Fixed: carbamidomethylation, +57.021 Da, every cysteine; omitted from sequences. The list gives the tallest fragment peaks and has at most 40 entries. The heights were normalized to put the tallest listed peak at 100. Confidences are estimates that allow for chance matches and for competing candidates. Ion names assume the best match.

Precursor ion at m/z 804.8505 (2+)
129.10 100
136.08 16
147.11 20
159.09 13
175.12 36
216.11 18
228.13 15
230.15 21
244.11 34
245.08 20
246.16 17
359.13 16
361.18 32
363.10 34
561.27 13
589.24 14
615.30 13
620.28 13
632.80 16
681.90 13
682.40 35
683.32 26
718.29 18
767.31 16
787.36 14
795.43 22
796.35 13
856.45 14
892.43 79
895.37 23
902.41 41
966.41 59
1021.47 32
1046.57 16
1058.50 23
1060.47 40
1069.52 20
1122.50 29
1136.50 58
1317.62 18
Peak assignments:
- 175.12: y1
- 361.18: y3
- 620.28: y5
- 767.31: y6
- 895.37: y7
- 966.41: y8
- 1122.50: y10
- 244.11: b2
- 359.13: b3
- 902.41: y8-CH4SO
- 1058.50: y10-CH4SO
- 216.11: a2
- 228.13: internal GVA
- 159.09: Imm-W
Top hit: GWDQGVAQM[+15.9949]CVGER
Confidence: confident
Other candidates: nothing close
Precursor mass error: +2.7 ppm; Backbone bonds with an ion: 9 of 13; Protein: peptidylprolyl isomerase (100119136, A0A7M7HDK8); Protein positions: 59-72; Measured neutral mass: 1607.686 Da; Order taken from the database: G1-W2, G5-V6, C10-V11, G12-E13

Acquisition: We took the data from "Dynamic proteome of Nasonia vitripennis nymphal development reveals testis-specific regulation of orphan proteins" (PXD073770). The analysed material came from Nasonia vitripennis. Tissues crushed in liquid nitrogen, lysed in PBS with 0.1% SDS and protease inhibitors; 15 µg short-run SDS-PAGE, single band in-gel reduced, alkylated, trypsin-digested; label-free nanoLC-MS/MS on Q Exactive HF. The digesting enzyme was trypsin. Acquired on Q Exactive HF.